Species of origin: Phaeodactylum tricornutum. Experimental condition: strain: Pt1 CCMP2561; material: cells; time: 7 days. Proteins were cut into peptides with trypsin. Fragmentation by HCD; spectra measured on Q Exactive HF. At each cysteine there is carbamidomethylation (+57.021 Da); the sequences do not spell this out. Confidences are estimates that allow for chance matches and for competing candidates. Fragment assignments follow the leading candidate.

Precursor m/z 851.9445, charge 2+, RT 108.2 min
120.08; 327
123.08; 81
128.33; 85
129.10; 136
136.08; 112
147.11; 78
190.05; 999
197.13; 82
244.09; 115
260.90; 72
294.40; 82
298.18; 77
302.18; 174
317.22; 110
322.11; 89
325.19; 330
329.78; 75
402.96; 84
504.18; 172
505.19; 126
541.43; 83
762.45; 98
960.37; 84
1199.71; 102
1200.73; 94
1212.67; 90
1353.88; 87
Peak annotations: 120.08 imm(F), 129.10 y1-H2O, 147.11 y1, 190.05 b1, 197.13 internal PV, 244.09 internal DQ, 317.22 y3, 325.19 internal PVQ, 504.18 b4, 762.45 y7, 1199.71 y11
Peptide: [+42.0106]-M[+15.9949]DQAPVQIGQFILGK - probable
Monoisotopic mass: 1701.8760 Da
Cleavages seen: 5 of 14
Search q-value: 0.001
From protein: Uncharacterized protein (PTTT1_LOCUS4280, A0A8J9RZR0)
Species: Phaeodactylum tricornutum
Observed mass: 1701.874 Da